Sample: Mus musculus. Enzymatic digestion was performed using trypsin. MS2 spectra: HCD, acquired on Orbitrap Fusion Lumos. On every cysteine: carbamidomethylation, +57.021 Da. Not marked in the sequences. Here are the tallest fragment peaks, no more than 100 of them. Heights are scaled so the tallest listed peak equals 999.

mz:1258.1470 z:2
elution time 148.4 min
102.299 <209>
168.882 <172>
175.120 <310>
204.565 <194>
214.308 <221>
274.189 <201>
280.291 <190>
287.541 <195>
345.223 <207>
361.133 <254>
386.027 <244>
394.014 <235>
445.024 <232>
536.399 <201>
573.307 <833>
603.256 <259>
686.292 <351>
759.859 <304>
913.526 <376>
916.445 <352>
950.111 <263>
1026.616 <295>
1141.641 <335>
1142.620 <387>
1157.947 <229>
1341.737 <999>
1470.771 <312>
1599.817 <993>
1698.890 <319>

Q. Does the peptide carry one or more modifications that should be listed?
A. Nope.

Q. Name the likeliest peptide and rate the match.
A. TSGDTLELVEESLDLNLLNNAVR [99%]

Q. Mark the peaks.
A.
| m/z | ion |
|---|---|
| 175.120 | y1 |
| 274.189 | y2 |
| 345.223 | y3 |
| 361.133 | b4 |
| 573.307 | y5 |
| 686.292 | b7-H2O |
| 913.526 | y8 |
| 916.445 | b9 |
| 1026.616 | y9 |
| 1141.641 | y10 |
| 1341.737 | y12 |
| 1470.771 | y13 |
| 1599.817 | y14 |
| 1698.890 | y15 |